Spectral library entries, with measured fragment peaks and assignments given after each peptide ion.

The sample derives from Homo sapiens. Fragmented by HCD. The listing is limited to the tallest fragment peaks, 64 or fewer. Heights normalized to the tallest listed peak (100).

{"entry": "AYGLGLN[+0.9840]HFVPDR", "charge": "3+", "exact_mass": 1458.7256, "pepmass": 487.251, "mzs": [110.072,116.072,119.050,120.082,129.103,130.087,136.076,143.119,147.113,156.078,157.135,167.082,171.113,173.130,175.120,187.145,197.130,199.182,201.125,207.114,213.993,215.140,217.138,225.099,228.135,235.084,235.110,235.146,239.177,253.095,253.131,260.199,272.173,285.136,292.131,313.225,366.186,370.173,382.154,385.702,387.200,400.166,405.190,423.202,434.211,443.218,481.224,496.998,499.234,519.266,528.271,528.773,552.258,575.298,593.306,633.339,651.336,653.449,669.340,681.443,722.362,770.399,867.417,885.424], "intensities": [9,2,5,10,10,4,100,18,4,8,2,2,9,3,48,3,3,4,6,78,2,4,5,9,15,4,15,3,3,7,5,3,5,4,16,5,3,6,4,5,40,3,3,4,6,4,3,2,3,4,3,3,3,3,3,46,2,3,2,4,2,24,3,14], "ion": ["immonium H","","","immonium F","","","immonium Y","int. GL-CO","","","","","int. GL","","y1","","int. VP","","","a2","","","","int. N[+0.9840]H-CO","int. GLG","","b2","","","int. N[+0.9840]H","","","","int. HF","b3","","","y3-NH3","","y6++","y3","int. N[+0.9840]HF","","int. GLN[+0.9840]H","y7-H2O++","y7++","","","int. N[+0.9840]HFV","y9-H2O++","y9++","y9++ isotope","","","","y5","","","","","","y6","y7-H2O","y7"]}
Confidence in the match: 0.99

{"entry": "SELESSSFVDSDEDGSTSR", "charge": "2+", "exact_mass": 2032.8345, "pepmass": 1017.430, "mzs": [110.397,139.017,171.076,175.579,217.082,263.619,284.053,285.947,330.166,373.133,468.998,507.251,509.989,537.990,622.276,695.337,866.346,953.387,1068.405,1167.474,1314.551,2057.645], "intensities": [8,8,10,11,54,11,12,11,31,14,15,27,27,17,19,16,22,31,100,65,29,19], "ion": ["","","","","b2","","","","b3","","","y5","","","y6","","y8","y9","y10","y11","y12",""]}
Confidence in the match: 0.99

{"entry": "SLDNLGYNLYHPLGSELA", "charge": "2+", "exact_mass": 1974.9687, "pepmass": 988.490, "mzs": [110.072,136.076,173.129,185.056,200.140,201.124,202.083,203.139,228.135,230.077,235.119,241.191,256.093,269.187,274.104,298.140,316.150,330.197,343.162,384.215,385.172,387.187,395.157,402.199,412.183,413.167,430.194,448.219,480.244,484.242,498.257,508.244,515.284,525.268,526.252,528.263,543.279,565.266,583.274,597.329,600.302,668.366,686.373,691.319,720.346,746.339,748.340,805.421,823.430,861.416,897.445,958.470,973.466,986.498,1011.488,1099.578,1213.616,1231.580,1290.615,1344.660,1376.691,1433.708,1546.797,1547.781], "intensities": [12,16,93,9,18,58,12,16,19,41,11,16,10,13,11,14,31,10,24,11,29,14,19,11,16,23,46,11,12,22,39,12,27,11,33,10,53,10,25,17,9,8,97,10,15,17,36,24,37,9,13,12,9,29,9,26,49,16,9,19,26,100,12,12], "ion": ["immonium H","immonium Y","a2","","int. NL-CO","b2","int. DN-CO","y2","int. NL","int. DN","int. HP","","int. GSE-H2O","","int. GSE","b3-H2O","b3","","int. LDN","","","int. LGSE","","a4","b4-H2O","b4-NH3","b4","int. NLGY","","int. PLGSE","","","a5","b5-H2O","b5-NH3","","b5","","b6-NH3","int. PLGSEL","b6","y7-H2O","y7","","","b7-NH3","","y8-H2O","y8","","","","b9-NH3","y9","","y10","y11","","b11","","y12","y13","y14",""]}
Confidence in the match: 0.99

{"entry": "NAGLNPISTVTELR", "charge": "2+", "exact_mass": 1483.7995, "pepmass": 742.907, "mzs": [120.081,129.103,131.118,133.086,135.091,141.066,143.118,147.114,158.093,169.061,171.113,175.119,177.113,183.150,184.072,186.088,187.145,208.071,211.144,225.099,225.122,226.082,228.135,238.083,242.151,243.109,248.162,285.157,288.203,311.171,312.130,325.187,328.199,340.127,355.234,356.194,366.177,408.190,408.704,417.247,425.216,436.184,452.224,453.209,465.247,470.237,508.294,518.296,565.816,617.365,718.412,734.380,805.444,816.398,918.529,929.486,1015.580,1112.594,1129.624,1170.622,1242.700,1260.621,1299.745,1300.730], "intensities": [8,3,2,18,3,3,3,3,11,3,3,9,6,7,4,43,3,2,3,8,2,2,3,4,23,41,1,6,8,4,4,2,7,3,4,15,6,4,3,1,6,6,1,7,4,10,13,8,3,5,10,3,25,21,7,9,100,3,41,6,4,3,6,5], "ion": ["","","","","","","int. GL-CO","","a2","b2-NH3","int. GL","y1","","int. PI-CO","","b2","","","int. PI","b3-H2O","","b3-NH3","int. LN","","int. AGL","b3","","int. GLN","y2","","","int. LNP","a4","","","b4","","","","y3","","","b5-H2O","b5-NH3","","b5","y9++","y4","","y5","y6","","y7","","y8","","y9","y10-NH3","y10","","y11","","",""]}
Confidence in the match: 0.99